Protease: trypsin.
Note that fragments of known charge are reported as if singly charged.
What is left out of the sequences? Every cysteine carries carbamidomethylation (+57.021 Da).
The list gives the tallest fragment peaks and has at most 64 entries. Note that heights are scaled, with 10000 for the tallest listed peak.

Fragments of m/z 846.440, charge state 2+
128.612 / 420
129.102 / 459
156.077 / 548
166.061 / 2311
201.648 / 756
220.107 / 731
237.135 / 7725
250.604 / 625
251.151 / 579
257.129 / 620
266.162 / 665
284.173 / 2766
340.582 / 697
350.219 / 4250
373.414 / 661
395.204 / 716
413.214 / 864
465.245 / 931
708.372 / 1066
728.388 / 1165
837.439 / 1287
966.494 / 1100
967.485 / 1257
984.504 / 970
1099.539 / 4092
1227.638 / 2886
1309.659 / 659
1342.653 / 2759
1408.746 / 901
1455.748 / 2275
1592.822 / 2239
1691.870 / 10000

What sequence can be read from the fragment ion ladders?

The uncharged mass of the precursor at m/z 846.440 (2+) is 1690.865 Da.

For the y series, read from the C-terminus and start from water plus a proton (19.018):
y2 284.173: +265.155 = perhaps H + K (order unknown)
y3 413.214: +129.041 = E
y 728.388: +315.174 = residues left unassigned
y 984.504: +256.116 = perhaps Q + Q
y 1099.539: +115.035 = perhaps D
y 1227.638: +128.099 = K
y 1342.653: +115.015 = D
y 1455.748: +113.095 = L/I
y 1592.822: +137.074 = H
Remaining mass between the last y ion and MH+: 99.05 = V

b series from the N-terminal end, starting value H+ (1.007):
b2 237.135: +236.128 = perhaps H + V (order unknown)
b3 350.219: +113.084 = L/I
b4 465.245: +115.026 = D
b6 708.372: +243.127 = perhaps D + K, or R + S (order unknown)

These singly charged ions give only part of the sequence: VHLDK[115.035 Da][256.116 Da][315.174 Da]E[265.155 Da]. Mass does not tell L from I, so L stands for either.

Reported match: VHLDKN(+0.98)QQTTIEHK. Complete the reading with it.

Gap 115.035 -> N(+0.98) (115.027)
Gap 256.116 -> QQ (256.117)
Gap 315.174 -> TTI (315.179)
Gap 265.155 -> HK (265.154)
Total: 1690.864 Da calculated, 1690.865 Da from the precursor.

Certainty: almost certain
Peak identities: {"y1-H2O": 129.10, "b2": 237.14, "int(HL)": 251.15, "y2-H2O": 266.16, "y2": 284.17, "b3": 350.22, "y3-H2O": 395.20, "y3": 413.21, "b4": 465.25, "b6": 708.37, "y6": 728.39, "precursor-H2O^2": 837.44, "y8-H2O": 966.49, "y8-NH3": 967.49, "y8": 984.50, "y9": 1099.54, "y10": 1227.64, "y11": 1342.65, "y12": 1455.75, "y13": 1592.82, "precursor": 1691.87}